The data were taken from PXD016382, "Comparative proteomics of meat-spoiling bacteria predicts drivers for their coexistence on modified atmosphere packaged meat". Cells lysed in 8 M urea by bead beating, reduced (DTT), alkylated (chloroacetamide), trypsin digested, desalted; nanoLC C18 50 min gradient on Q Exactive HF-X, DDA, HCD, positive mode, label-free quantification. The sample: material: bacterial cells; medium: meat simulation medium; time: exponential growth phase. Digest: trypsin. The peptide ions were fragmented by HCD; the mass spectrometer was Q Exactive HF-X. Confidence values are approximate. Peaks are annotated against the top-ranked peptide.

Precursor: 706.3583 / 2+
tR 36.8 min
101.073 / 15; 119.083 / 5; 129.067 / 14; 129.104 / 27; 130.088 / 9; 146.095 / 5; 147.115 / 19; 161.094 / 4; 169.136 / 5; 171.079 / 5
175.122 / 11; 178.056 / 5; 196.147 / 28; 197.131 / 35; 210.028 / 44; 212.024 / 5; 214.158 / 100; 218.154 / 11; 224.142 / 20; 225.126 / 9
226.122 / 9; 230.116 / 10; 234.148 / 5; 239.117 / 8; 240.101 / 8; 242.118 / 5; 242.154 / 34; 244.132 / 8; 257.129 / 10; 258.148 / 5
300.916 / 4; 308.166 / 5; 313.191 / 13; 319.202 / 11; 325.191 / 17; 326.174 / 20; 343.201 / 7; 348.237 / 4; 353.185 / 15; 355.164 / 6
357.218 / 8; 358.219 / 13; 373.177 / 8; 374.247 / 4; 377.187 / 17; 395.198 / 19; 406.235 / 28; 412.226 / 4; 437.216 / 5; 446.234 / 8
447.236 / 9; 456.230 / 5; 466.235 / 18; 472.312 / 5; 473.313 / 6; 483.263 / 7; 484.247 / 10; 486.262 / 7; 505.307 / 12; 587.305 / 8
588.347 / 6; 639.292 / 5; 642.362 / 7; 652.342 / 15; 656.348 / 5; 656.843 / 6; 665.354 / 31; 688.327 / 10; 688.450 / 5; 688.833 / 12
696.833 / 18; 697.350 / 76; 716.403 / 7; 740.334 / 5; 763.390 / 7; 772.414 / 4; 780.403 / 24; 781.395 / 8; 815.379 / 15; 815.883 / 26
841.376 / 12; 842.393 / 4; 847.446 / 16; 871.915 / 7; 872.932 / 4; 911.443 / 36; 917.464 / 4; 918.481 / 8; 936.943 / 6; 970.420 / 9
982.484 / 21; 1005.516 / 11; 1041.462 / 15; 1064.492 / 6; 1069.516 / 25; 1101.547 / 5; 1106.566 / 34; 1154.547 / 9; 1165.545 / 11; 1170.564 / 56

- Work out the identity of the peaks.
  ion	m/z
a2	214.16
parent-H2O^2	697.35
y11	1170.56
y8	911.44
b2	242.15
y11-CH4SO	1106.57
y4	406.24
y1-H2O	129.10
y10	1069.52
y7	780.40
y9	982.48
b3-NH3	326.17
b2-H2O	224.14
y1	147.12
b3-H2O	325.19
y8-CH4SO	847.45
y6	652.34
a1	101.07
y5	505.31
y10-CH4SO	1005.52
y2	218.15
y3	319.20
b5-NH3	484.25
y1-NH3	130.09
b2-NH3	225.13
y9-CH4SO	918.48
b3	343.20
y7-CH4SO	716.40
b5-H2O	483.26
y6-CH4SO	588.35
y8^2	456.23
b4-H2O	412.23

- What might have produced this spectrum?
  QITSAMQM[+15.9949]VSTAK (very strong)
Probable second peptide in the scan: QQIAETTSDFDR (2+, m/z 705.84): y1 175.12, b2 257.13, y6 740.33, y7 841.38, y8 970.42, y9 1041.46, y10 1154.55